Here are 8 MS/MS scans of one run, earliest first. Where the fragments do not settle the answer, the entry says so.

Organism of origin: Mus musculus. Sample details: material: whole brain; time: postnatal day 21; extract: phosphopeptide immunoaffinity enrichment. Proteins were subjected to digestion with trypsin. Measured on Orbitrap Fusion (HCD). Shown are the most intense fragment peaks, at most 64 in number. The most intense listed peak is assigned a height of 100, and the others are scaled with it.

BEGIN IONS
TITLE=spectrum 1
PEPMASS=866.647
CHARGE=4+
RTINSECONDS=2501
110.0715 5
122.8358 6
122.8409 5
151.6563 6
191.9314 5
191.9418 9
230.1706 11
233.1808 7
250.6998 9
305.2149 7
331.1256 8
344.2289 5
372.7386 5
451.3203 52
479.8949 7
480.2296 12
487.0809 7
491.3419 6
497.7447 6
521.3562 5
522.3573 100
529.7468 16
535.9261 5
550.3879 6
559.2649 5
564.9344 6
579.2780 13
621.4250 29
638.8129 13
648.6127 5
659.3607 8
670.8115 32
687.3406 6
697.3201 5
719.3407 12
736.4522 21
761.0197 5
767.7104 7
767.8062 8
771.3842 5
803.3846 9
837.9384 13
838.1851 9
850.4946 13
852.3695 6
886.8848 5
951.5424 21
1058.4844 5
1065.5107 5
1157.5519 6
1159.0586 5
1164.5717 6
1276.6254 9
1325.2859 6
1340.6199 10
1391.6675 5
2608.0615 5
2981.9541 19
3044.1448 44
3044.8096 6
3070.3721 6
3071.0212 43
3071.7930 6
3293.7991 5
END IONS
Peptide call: [TMTpro]-GM[Oxidation]HM[Oxidation]HQVGGS[Phospho]PPASSTSSC[Carbamidomethyl]SLTNDVAK[TMTpro]
Certainty: strong
Fragment annotation: 110.0715 -> imm. H, 305.2149 -> tag ion, 331.1256 -> int(TND), 451.3203 -> y1, 522.3573 -> y2, 529.7468 -> b6++, 579.2780 -> b7++, 621.4250 -> y3, 670.8115 -> b10-H3PO4++, 719.3407 -> b11-H3PO4++, 736.4522 -> y4, 803.3846 -> b13-H3PO4++, 850.4946 -> y5, 852.3695 -> b13++, 886.8848 -> b14-H2O++, 951.5424 -> y6, 1058.4844 -> b6, 1157.5519 -> b7, 1340.6199 -> b10-H3PO4

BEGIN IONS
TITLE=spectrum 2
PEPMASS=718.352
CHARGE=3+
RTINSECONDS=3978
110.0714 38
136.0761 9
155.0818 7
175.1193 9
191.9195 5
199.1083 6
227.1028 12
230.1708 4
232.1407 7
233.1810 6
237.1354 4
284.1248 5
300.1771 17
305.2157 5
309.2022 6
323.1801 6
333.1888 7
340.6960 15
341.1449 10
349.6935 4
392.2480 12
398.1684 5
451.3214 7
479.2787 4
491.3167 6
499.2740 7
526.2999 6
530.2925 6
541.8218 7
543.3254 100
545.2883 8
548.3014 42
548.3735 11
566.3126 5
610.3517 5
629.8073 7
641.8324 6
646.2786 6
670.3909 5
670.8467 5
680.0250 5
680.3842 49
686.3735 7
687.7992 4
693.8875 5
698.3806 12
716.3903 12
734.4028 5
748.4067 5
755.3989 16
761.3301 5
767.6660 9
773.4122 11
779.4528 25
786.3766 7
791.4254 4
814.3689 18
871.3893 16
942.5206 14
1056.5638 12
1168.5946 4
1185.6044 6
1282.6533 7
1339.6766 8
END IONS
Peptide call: [TMTpro]-SSS[Phospho]PAGPENYVHPLTGR
Certainty: very strong
Fragment annotation: 110.0714 -> imm. H, 136.0761 -> imm. Y, 155.0818 -> int(GP), 175.1193 -> y1, 199.1083 -> int(PE-CO), 227.1028 -> int(PE), 232.1407 -> y2, 237.1354 -> int(VH), 284.1248 -> int(GPE), 305.2157 -> tag ion, 333.1888 -> y3, 340.6960 -> y6++, 341.1449 -> int(PEN), 392.2480 -> b1, 398.1684 -> int(GPEN), 479.2787 -> b2, 526.2999 -> y5-NH3, 543.3254 -> y5, 548.3014 -> b3-H3PO4, 641.8324 -> y11++, 646.2786 -> b3, 680.3842 -> y6, 716.3903 -> b5-H3PO4, 773.4122 -> b6-H3PO4, 779.4528 -> y7, 786.3766 -> a5, 814.3689 -> b5, 871.3893 -> b6, 942.5206 -> y8, 1056.5638 -> y9, 1185.6044 -> y10, 1282.6533 -> y11, 1339.6766 -> y12

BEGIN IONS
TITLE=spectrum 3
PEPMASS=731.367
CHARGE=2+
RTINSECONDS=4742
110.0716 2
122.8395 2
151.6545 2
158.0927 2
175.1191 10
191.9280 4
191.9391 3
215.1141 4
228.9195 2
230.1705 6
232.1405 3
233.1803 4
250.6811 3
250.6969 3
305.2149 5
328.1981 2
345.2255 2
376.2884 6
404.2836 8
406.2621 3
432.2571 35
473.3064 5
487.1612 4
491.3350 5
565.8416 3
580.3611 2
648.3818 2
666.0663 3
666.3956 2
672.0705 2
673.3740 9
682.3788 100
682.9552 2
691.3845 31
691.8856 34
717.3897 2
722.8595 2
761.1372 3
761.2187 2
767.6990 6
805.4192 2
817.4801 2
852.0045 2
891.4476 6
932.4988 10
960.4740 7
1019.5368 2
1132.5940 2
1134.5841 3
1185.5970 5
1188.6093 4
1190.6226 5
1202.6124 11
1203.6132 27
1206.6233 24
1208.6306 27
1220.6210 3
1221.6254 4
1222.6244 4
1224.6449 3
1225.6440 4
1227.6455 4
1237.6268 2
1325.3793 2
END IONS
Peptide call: [TMTpro]-VS[Phospho]SSGLDSLGR
Certainty: strong
Fragment annotation: 158.0927 -> y1-NH3, 175.1191 -> y1, 215.1141 -> y2-NH3, 232.1405 -> y2, 305.2149 -> tag ion, 328.1981 -> y3-NH3, 345.2255 -> y3, 376.2884 -> a1, 404.2836 -> b1, 432.2571 -> y4, 473.3064 -> b2-H3PO4, 682.3788 -> p-H3PO4++, 717.3897 -> y7, 722.8595 -> p-NH3++, 817.4801 -> b6-H3PO4, 891.4476 -> y9, 932.4988 -> b7-H3PO4, 960.4740 -> y10-H3PO4, 1019.5368 -> b8-H3PO4

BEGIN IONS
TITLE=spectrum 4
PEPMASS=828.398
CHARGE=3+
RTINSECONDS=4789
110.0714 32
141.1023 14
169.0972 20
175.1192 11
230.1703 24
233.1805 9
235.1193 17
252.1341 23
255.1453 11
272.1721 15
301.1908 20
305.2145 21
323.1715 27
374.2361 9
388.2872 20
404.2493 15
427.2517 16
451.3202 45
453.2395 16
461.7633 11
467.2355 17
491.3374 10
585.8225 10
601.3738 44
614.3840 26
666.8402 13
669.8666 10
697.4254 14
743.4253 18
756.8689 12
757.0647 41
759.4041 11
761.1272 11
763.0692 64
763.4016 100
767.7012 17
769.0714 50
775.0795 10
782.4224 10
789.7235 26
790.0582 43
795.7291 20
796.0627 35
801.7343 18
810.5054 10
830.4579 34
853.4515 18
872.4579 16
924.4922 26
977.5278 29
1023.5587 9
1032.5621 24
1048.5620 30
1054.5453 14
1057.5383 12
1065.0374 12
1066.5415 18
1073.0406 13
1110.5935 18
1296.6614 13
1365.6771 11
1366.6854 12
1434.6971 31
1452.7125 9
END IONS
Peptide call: [TMTpro]-RAS[Phospho]PHSS[Phospho]GESVAAFSLYPR
Certainty: strong
Fragment annotation: 110.0714 -> imm. H, 175.1192 -> y1, 255.1453 -> y2-NH3, 272.1721 -> y2, 301.1908 -> b3-H3PO4++, 305.2145 -> tag ion, 461.7633 -> b6-H3PO4++, 467.2355 -> b5++, 601.3738 -> b3-H3PO4, 782.4224 -> y6, 795.7291 -> p-H3PO4+++, 796.0627 -> p-H3PO4+++ isotope, 853.4515 -> y7, 924.4922 -> y8, 1023.5587 -> y9, 1110.5935 -> y10, 1296.6614 -> y12, 1365.6771 -> y13-H3PO4, 1366.6854 -> y13-H3PO4 isotope, 1452.7125 -> y14-H3PO4

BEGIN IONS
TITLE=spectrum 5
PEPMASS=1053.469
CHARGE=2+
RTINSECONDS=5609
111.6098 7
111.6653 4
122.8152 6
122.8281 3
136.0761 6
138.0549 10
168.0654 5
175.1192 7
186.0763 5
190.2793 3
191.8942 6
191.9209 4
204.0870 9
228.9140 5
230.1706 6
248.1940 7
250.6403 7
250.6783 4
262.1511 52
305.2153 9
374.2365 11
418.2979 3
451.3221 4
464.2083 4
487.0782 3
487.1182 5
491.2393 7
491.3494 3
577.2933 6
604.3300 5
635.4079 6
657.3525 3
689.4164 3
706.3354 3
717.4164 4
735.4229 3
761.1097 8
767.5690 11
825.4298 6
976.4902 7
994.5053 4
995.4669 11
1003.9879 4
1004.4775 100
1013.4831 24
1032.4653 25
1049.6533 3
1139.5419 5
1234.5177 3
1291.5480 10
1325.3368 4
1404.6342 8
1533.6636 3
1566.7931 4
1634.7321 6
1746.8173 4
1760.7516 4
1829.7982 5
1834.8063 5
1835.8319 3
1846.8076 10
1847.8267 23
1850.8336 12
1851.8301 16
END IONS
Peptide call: [TMTpro]-S[Phospho]TELGSDYYELSDSR
Certainty: very strong
Fragment annotation: 136.0761 -> imm. Y, 175.1192 -> y1, 262.1511 -> y2, 305.2153 -> tag ion, 464.2083 -> y4, 577.2933 -> y5, 604.3300 -> b3-H3PO4, 706.3354 -> y6, 717.4164 -> b4-H3PO4, 976.4902 -> b7-H3PO4, 1004.4775 -> p-H3PO4++, 1032.4653 -> y8, 1139.5419 -> b8-H3PO4, 1234.5177 -> y10, 1291.5480 -> y11, 1404.6342 -> y12, 1533.6636 -> y13, 1634.7321 -> y14, 1746.8173 -> b13-H3PO4

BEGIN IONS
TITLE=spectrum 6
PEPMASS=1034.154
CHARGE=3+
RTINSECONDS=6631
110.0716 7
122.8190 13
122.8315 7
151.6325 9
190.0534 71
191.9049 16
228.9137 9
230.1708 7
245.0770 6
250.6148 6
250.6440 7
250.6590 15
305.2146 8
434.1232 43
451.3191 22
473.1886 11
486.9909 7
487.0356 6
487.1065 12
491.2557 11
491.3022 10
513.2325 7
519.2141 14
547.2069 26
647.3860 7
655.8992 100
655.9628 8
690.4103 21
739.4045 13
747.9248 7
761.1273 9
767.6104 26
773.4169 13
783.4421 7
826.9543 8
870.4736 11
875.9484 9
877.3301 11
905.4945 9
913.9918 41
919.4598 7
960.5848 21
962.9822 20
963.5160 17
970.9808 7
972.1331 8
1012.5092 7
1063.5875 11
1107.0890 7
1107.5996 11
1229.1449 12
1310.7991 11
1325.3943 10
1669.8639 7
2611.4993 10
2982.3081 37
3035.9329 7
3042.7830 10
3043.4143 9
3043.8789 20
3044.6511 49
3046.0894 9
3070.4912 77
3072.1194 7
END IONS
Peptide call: [Acetyl]-M[Oxidation]EDIDQSSLVSSSADS[Phospho]PPRPPPAFK[TMTpro]
Certainty: very strong
Fragment annotation: 190.0534 -> b1, 245.0770 -> int(ED), 305.2146 -> tag ion, 434.1232 -> b3, 451.3191 -> y1, 473.1886 -> int(EDID), 519.2141 -> a4, 547.2069 -> b4, 647.3860 -> y9-NH3++, 655.8992 -> y9++, 690.4103 -> y10-H3PO4++, 739.4045 -> y10++, 747.9248 -> y11-H3PO4++, 783.4421 -> y12-H3PO4++, 826.9543 -> y13-H3PO4++, 870.4736 -> y14-H3PO4++, 875.9484 -> y13++, 877.3301 -> b7, 913.9918 -> y15-H3PO4++, 919.4598 -> y14++, 960.5848 -> y6, 962.9822 -> y15++, 963.5160 -> y16-H3PO4++, 1012.5092 -> y16++, 1063.5875 -> y18-H3PO4++, 1107.0890 -> y19-H3PO4++, 1107.5996 -> y19-H3PO4++ isotope, 1310.7991 -> y9

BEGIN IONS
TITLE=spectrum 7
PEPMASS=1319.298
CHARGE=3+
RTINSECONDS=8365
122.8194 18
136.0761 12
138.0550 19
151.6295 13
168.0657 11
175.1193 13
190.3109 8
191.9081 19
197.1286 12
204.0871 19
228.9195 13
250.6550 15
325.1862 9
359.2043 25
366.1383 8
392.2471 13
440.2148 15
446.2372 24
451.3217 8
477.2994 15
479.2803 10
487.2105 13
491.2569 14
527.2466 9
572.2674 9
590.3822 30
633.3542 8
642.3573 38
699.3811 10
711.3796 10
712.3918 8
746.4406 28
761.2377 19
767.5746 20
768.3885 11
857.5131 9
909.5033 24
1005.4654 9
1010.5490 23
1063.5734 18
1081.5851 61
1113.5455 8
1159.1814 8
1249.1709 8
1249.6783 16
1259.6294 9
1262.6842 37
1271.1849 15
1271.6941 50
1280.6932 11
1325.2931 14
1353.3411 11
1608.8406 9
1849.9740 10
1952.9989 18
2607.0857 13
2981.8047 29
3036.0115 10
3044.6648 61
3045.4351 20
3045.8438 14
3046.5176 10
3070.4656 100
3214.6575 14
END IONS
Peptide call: [TMTpro]-SSPGLYTAPVQDSLQPTAVS[Phospho]PTYSSDIS[Phospho]PVSPSR
Certainty: weak
Competing matches: [TMTpro]-SSPGLYTAPVQDSLQPTAVSPTY[Phospho]SSDIS[Phospho]PVSPSR, very weak; [TMTpro]-SSPGLYTAPVQDSLQPTAVSPT[Phospho]YSSDIS[Phospho]PVSPSR, very weak; [TMTpro]-SSPGLYTAPVQDSLQPT[Phospho]AVSPTYSSDIS[Phospho]PVSPSR, very weak
Fragment annotation (first sequence): 136.0761 -> imm. Y, 175.1193 -> y1, 325.1862 -> int(PVQ), 359.2043 -> y3, 392.2471 -> b1, 440.2148 -> int(PVQD), 446.2372 -> y4, 479.2803 -> b2, 527.2466 -> int(PVQDS), 633.3542 -> b4, 642.3573 -> y6, 711.3796 -> y7-H3PO4, 746.4406 -> b5, 909.5033 -> b6, 1005.4654 -> y19-H3PO4++, 1010.5490 -> b7, 1063.5734 -> b8-H2O, 1081.5851 -> b8, 1113.5455 -> y11-H3PO4

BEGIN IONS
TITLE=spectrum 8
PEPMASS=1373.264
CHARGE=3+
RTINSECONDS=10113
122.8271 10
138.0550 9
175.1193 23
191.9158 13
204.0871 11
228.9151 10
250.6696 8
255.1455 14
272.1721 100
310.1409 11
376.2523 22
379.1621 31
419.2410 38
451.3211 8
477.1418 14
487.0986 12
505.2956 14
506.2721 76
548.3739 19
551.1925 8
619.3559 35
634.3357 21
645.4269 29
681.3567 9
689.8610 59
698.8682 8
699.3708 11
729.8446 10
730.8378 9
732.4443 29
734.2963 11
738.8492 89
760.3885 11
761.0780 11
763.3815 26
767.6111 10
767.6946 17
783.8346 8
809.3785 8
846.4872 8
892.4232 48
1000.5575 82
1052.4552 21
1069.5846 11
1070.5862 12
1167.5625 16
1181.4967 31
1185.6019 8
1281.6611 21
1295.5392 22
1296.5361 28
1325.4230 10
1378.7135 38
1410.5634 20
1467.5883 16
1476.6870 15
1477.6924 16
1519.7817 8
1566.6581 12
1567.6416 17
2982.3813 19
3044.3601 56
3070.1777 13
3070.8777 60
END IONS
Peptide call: [TMTpro]-AEEEEC[Carbamidomethyl]ENDGVGGS[Phospho]LLC[Carbamidomethyl]SYGTPPDS[Phospho]PGNLLSFPR
Certainty: very weak
Competing matches: [TMTpro]-AEEEEC[Carbamidomethyl]ENDGVGGSLLC[Carbamidomethyl]S[Phospho]YGTPPDS[Phospho]PGNLLSFPR, very weak; [TMTpro]-AEEEEC[Carbamidomethyl]ENDGVGGSLLC[Carbamidomethyl]SYGT[Phospho]PPDS[Phospho]PGNLLSFPR, very weak
Fragment annotation (first sequence): 175.1193 -> y1, 255.1455 -> y2-NH3, 272.1721 -> y2, 310.1409 -> int(PPD), 376.2523 -> b1, 419.2410 -> y3, 477.1418 -> int(PPDS[Phospho]), 505.2956 -> b2, 506.2721 -> y4, 619.3559 -> y5, 634.3357 -> b3, 689.8610 -> y13-H3PO4++, 729.8446 -> y13-H2O++, 732.4443 -> y6, 738.8492 -> y13++, 763.3815 -> b4, 846.4872 -> y7, 892.4232 -> b5, 1000.5575 -> y9, 1052.4552 -> b6, 1069.5846 -> y10-H3PO4, 1070.5862 -> y10-H3PO4 isotope, 1167.5625 -> y10, 1181.4967 -> b7, 1281.6611 -> y12-H3PO4, 1295.5392 -> b8, 1296.5361 -> b8 isotope, 1378.7135 -> y13-H3PO4, 1410.5634 -> b9, 1467.5883 -> b10, 1476.6870 -> y13, 1477.6924 -> y13 isotope, 1566.6581 -> b11